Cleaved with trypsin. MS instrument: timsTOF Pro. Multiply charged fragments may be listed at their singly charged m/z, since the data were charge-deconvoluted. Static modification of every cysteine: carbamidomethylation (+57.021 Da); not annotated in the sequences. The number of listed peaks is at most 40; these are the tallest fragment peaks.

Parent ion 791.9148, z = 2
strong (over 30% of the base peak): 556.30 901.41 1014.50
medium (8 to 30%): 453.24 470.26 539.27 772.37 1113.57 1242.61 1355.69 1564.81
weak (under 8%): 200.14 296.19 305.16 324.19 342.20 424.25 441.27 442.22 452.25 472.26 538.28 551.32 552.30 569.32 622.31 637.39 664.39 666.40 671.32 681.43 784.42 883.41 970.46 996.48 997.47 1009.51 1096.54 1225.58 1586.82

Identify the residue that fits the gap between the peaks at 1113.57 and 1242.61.
Peak-to-peak difference 129.04; matches glutamate (E), residue mass 129.04.

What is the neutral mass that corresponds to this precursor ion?
1581.815 Da, calculated as (m/z − 1.00728) × 2.

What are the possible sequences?
QVIEVLETDPHFR
Posterior probability: 0.99

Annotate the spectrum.
556.30 -> y4, 1014.50 -> y8, 901.41 -> y7, 772.37 -> y6, 1113.57 -> y9, 1242.61 -> y10, 1355.69 -> y11, 470.26 -> b4, 453.24 -> b4-NH3, 539.27 -> y4-NH3, 324.19 -> b3-NH3, 569.32 -> b5, 671.32 -> y5, 552.30 -> b5-NH3, 342.20 -> internal VIE, 1009.51 -> b9-H2O, 883.41 -> y7-H2O, 442.22 -> y3-NH3, 452.25 -> b4-H2O, 441.27 -> internal VIEV, 664.39 -> b6-H2O, 997.47 -> y8-NH3, 1225.58 -> y10-NH3, 200.14 -> a2, 1096.54 -> y9-NH3, 305.16 -> y2-NH3, 996.48 -> y8-H2O, 551.32 -> b5-H2O

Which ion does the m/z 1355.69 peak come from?
The peak at m/z 1355.69 comes from y11, that is, the last 11 residues (IEVLETDPHFR), charge 1+.